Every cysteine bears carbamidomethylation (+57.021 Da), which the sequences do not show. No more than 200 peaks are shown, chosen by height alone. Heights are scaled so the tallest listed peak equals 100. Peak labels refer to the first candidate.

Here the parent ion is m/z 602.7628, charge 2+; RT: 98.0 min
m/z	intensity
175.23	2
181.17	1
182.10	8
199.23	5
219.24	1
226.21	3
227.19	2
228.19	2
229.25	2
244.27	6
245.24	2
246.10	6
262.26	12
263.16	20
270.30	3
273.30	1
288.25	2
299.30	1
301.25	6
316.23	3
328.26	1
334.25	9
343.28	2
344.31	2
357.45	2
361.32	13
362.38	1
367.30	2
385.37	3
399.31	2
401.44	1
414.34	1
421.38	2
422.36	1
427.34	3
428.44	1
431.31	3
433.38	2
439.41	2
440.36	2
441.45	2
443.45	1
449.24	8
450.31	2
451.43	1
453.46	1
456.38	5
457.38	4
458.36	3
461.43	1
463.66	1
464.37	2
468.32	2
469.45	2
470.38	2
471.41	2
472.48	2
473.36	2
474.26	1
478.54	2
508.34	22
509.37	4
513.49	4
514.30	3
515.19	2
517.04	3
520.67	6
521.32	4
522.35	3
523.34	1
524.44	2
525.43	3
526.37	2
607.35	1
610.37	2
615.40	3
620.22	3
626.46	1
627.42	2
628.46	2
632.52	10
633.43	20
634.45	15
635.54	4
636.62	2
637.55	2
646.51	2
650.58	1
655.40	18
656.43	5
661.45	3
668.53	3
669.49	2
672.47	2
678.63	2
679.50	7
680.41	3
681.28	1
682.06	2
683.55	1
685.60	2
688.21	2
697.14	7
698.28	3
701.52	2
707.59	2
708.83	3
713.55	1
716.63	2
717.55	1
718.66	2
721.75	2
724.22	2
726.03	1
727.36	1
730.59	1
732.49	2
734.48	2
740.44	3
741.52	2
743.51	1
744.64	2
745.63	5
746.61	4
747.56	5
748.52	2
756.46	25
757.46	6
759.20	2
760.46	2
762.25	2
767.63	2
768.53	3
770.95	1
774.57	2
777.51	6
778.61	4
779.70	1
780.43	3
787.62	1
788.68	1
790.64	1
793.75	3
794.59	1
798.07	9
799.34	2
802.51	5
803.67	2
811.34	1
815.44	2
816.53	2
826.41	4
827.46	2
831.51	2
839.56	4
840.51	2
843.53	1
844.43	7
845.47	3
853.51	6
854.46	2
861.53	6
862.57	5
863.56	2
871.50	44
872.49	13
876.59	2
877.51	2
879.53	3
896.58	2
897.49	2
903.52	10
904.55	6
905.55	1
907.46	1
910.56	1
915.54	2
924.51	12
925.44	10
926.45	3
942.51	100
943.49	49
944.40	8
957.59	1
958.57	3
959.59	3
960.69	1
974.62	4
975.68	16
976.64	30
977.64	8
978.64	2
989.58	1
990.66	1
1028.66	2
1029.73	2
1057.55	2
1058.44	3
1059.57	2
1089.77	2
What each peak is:
262.26	y2 +DK
361.32	y3 +V
508.34	y4 +F
655.40	y5 +F
756.46	y6 +T
871.50	y7 +D
942.51	y8 +A
263.16	b2 +DM[+15.9949]
334.25	b3 +A
449.24	b4 +D
844.43	b7 +TFF
1058.44	b9 +VD
344.31	y3-NH3
853.51	y7-H2O
924.51	y8-H2O
316.23	b3-H2O
826.41	b7-H2O
362.38	y3 iso1
450.31	b4 iso1
509.37	y4 iso1
656.43	y5 iso1
757.46	y6 iso1
827.46	b7-H2O iso1
845.47	b7 iso1
872.49	y7 iso1
1059.57	b9 iso1
Candidate: DM[+15.9949]ADTFFVDK 99%
Monoisotopic mass: 1203.5118 Da | Precursor mass error: -0.6 ppm | Intensity explained: 38% | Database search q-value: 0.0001 | Protein match: Phenylalanine--tRNA ligase alpha subunit (pheS, Q6MMJ2) | Measured neutral mass: 1203.511 Da

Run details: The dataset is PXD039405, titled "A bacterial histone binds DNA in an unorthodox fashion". Sample conditions: organism: Bdellovibrio bacteriovorus; material: cells; extract: sucrose gradient top fraction (soluble cytosolic proteins); method: LTQ Orbitrap Velos, CID, 120 min stepped gradient. Cleaved with trypsin. The technique used to fragment the peptides was CID. MS2 resolution: low (0.5 m/z tolerance).